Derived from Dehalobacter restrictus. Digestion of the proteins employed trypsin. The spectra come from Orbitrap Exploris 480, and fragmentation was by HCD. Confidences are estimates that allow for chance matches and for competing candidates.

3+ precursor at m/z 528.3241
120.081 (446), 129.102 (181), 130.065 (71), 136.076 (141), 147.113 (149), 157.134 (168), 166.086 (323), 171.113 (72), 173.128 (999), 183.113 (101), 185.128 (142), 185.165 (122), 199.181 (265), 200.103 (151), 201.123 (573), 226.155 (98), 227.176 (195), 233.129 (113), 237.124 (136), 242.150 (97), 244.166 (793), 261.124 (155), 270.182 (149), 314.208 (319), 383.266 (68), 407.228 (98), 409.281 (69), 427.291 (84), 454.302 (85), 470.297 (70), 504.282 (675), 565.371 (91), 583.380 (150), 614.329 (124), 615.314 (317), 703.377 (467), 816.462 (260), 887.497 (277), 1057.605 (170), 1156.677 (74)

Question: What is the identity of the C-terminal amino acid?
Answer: Lysine, written K.

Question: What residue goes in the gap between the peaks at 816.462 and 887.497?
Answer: Gap of 71.035 observed, consistent with residue mass 71.037 for alanine (A).

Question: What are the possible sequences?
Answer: SLLIVGLALAQPYPK
Reliability: 99%

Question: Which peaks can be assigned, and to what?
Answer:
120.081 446 ?
129.102 181 y_1-H2O
130.065 71 ?
136.076 141 immonium Y
147.113 149 y_1
157.134 168 int LA-CO
166.086 323 ?
171.113 72 int GL
173.128 999 a_2
183.113 101 b_2-H2O
185.128 142 int LA
185.165 122 ?
199.181 265 int LL-CO
200.103 151 int AQ
201.123 573 b_2
226.155 98 y_2-H2O
227.176 195 int LL
233.129 113 int PY-CO
237.124 136 ?
242.150 97 int GLA
244.166 793 y_2
261.124 155 int PY
270.182 149 int IVG
314.208 319 b_3
383.266 68 int LIVG
407.228 98 y_3
409.281 69 b_4-H2O
427.291 84 b_4
454.302 85 ?
470.297 70 ?
504.282 675 y_4
565.371 91 b_6-H2O
583.380 150 b_6
614.329 124 ?
615.314 317 y_5-NH3
703.377 467 y_6
816.462 260 y_7
887.497 277 y_8
1057.605 170 y_10
1156.677 74 y_11